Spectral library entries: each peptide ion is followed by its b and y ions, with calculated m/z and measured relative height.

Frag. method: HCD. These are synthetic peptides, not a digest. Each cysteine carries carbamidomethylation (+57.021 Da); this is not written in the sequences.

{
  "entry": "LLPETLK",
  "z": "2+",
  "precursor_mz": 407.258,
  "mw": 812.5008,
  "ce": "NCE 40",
  "peakList": [[147.113, 123, "y1"], [260.197, 1000, "y2"], [350.716, 383, "y6++"], [490.287, 87, "y4"], [554.318, 14, "b5"], [587.340, 263, "y5"], [700.424, 141, "y6"]]
}

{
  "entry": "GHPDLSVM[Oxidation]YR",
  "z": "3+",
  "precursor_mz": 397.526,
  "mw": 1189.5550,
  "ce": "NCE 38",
  "peakList": [[175.119, 419, "y1"], [195.088, 1000, "b2"], [204.087, 6, "b4++"], [292.140, 19, "b3"], [292.647, 5, "y4++"], [336.163, 13, "y5++"], [338.182, 354, "y2"], [407.167, 269, "b4"], [485.218, 314, "y3"], [584.286, 54, "y4"], [671.318, 29, "y5"], [706.352, 7, "b7"]]
}

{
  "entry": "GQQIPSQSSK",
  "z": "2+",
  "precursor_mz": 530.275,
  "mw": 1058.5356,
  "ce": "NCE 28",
  "peakList": [[186.087, 269, "b2"], [314.146, 427, "b3"], [427.230, 142, "b4"], [633.320, 1000, "y6"], [746.404, 270, "y7"], [874.463, 254, "y8"]]
}

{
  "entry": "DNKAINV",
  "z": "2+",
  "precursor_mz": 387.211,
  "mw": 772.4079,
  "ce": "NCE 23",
  "peakList": [[118.086, 1000, "y1"], [230.077, 223, "b2"], [232.129, 646, "y2"], [328.672, 79, "b6++"], [329.698, 296, "y6++"], [358.172, 232, "b3"], [429.209, 795, "b4"], [542.293, 820, "b5"], [544.345, 312, "y5"], [656.336, 497, "b6"]]
}

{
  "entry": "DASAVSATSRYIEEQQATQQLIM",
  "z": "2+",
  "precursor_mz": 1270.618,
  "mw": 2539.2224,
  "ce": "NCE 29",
  "peakList": [[263.142, 45, "y2"], [345.140, 141, "b4"], [444.209, 138, "b5"], [504.285, 154, "y4"], [733.391, 45, "y6"], [868.908, 116, "b16++"], [904.427, 356, "b17++"], [932.487, 59, "y8"], [946.459, 275, "b10"], [954.950, 145, "b18++"], [1018.980, 132, "b19++"], [1083.009, 676, "b20++"], [1109.522, 161, "b11"], [1139.551, 1000, "b21++"], [1196.093, 74, "b22++"], [1222.606, 618, "b12"], [1351.649, 253, "b13"], [1480.691, 173, "b14"]]
}

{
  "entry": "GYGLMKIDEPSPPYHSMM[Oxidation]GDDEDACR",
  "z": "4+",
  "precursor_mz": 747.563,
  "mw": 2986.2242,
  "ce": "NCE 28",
  "peakList": [[175.119, 33, "y1"], [221.092, 205, "b2"], [278.114, 195, "b3"], [335.150, 19, "y2"], [391.198, 63, "b4"], [406.187, 164, "y3"], [521.214, 132, "y4"], [522.238, 57, "b5"], [542.687, 25, "y9++"], [552.773, 54, "b10++"], [596.289, 42, "b11++"], [599.561, 493, "y15+++"], [650.256, 80, "y5"], [660.922, 216, "y17+++"], [720.253, 49, "y12++"], [763.417, 63, "b7"], [765.283, 104, "y6"], [822.672, 44, "y21+++"], [823.013, 45, "b22+++"], [850.311, 306, "y14++"], [861.356, 56, "b23+++"], [866.352, 64, "y22+++"], [878.444, 113, "b8"], [898.837, 1000, "y15++"], [923.054, 320, "y24+++"], [937.332, 77, "y8"], [942.353, 150, "y16++"], [990.880, 180, "y17++"], [1007.487, 464, "b9"], [1084.367, 39, "y9"], [1112.914, 60, "y19++"], [1169.456, 36, "y20++"], [1191.571, 137, "b11"], [1302.439, 36, "y11"]]
}

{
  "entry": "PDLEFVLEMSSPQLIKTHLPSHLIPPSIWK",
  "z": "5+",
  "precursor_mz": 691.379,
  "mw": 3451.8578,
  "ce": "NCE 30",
  "peakList": [[147.113, 148, "y1"], [213.087, 135, "b2"], [326.171, 224, "b3"], [333.192, 201, "y2"], [364.211, 182, "y6++"], [455.214, 387, "b4"], [545.824, 72, "y9++"], [585.342, 26, "y15+++"], [602.282, 826, "b5"], [630.361, 68, "y5"], [637.866, 258, "y11++"], [694.408, 69, "y12++"], [701.350, 1000, "b6"], [727.414, 766, "y6"], [735.768, 533, "y19+++"], [764.779, 258, "y20+++"], [793.790, 585, "y21+++"], [813.462, 88, "y14++"], [814.435, 312, "b7"], [837.470, 670, "y22+++"], [840.498, 171, "y7"], [877.509, 97, "y15++"], [880.484, 449, "y23+++"], [914.482, 36, "b16++"], [918.179, 162, "y24+++"], [934.051, 68, "y16++"], [943.477, 254, "b8"], [990.593, 57, "y17++"], [1103.149, 68, "y19++"], [1274.726, 81, "y11"]]
}

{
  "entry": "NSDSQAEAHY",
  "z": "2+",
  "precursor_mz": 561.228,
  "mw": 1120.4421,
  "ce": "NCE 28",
  "peakList": [[202.082, 548, "b2"], [319.140, 290, "y2"], [390.177, 268, "y3"], [519.220, 395, "y4"], [590.257, 1000, "y5"], [805.348, 748, "y7"], [920.374, 731, "y8"], [1007.406, 351, "y9"]]
}

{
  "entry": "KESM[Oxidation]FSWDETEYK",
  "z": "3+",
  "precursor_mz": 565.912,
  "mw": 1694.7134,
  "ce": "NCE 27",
  "peakList": [[147.113, 93, "y1"], [173.092, 9, "b3++"], [246.610, 37, "b4++"], [258.145, 30, "b2"], [270.637, 14, "y4++"], [310.176, 235, "y2"], [320.144, 30, "b5++"], [345.177, 30, "b3"], [363.660, 313, "b6++"], [392.672, 40, "y6++"], [439.219, 66, "y3"], [456.700, 37, "b7++"], [485.711, 100, "y7++"], [492.212, 329, "b4"], [514.213, 18, "b8++"], [529.227, 24, "y8++"], [540.266, 280, "y4"], [578.734, 11, "b9++"], [629.258, 9, "b10++"], [639.281, 353, "b5"], [669.309, 372, "y5"], [726.313, 488, "b6"], [775.311, 9, "b12++"], [784.336, 1000, "y6"], [912.392, 68, "b7"], [970.415, 599, "y7"], [1027.419, 63, "b8"], [1057.447, 84, "y8"], [1156.462, 9, "b9"], [1204.516, 9, "y9"], [1386.552, 9, "b11"]]
}

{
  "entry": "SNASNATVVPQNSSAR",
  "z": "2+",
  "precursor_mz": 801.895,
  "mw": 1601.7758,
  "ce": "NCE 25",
  "peakList": [[175.119, 13, "y1"], [202.082, 47, "b2"], [273.119, 72, "b3"], [333.188, 11, "y3"], [360.151, 28, "b4"], [420.220, 19, "y4"], [474.194, 19, "b5"], [534.263, 17, "y5"], [545.231, 80, "b6"], [646.279, 41, "b7"], [662.322, 11, "y6"], [745.348, 62, "b8"], [759.374, 1000, "y7"], [844.416, 89, "b9"], [858.443, 431, "y8"], [957.511, 167, "y9"], [1058.559, 244, "y10"], [1129.596, 96, "y11"], [1243.639, 53, "y12"], [1330.671, 40, "y13"]]
}

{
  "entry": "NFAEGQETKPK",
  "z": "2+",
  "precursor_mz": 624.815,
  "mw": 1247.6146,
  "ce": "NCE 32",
  "peakList": [[147.113, 72, "y1"], [244.166, 441, "y2"], [262.119, 719, "b2"], [333.156, 421, "b3"], [372.261, 106, "y3"], [394.219, 29, "y7++"], [458.740, 57, "y8++"], [462.198, 81, "b4"], [473.308, 120, "y4"], [494.259, 183, "y9++"], [602.351, 107, "y5"], [730.409, 54, "y6"], [776.321, 39, "b7"], [787.431, 554, "y7"], [877.369, 38, "b8"], [916.473, 618, "y8"], [987.511, 1000, "y9"], [1005.464, 35, "b9"], [1134.579, 23, "y10"]]
}

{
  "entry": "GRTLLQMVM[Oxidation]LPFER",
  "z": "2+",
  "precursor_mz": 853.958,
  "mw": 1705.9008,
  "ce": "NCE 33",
  "peakList": [[175.119, 1000, "y1"], [214.130, 152, "b2"], [450.260, 152, "b8++"], [523.778, 108, "b9++"], [548.283, 235, "y4"], [661.367, 115, "y5"], [800.445, 259, "b7"], [825.447, 115, "y13++"], [899.513, 100, "b8"], [907.471, 112, "y7"], [1038.511, 132, "y8"], [1159.633, 158, "b10"], [1166.570, 152, "y9"], [1493.786, 122, "y12"], [1532.796, 180, "b13"]]
}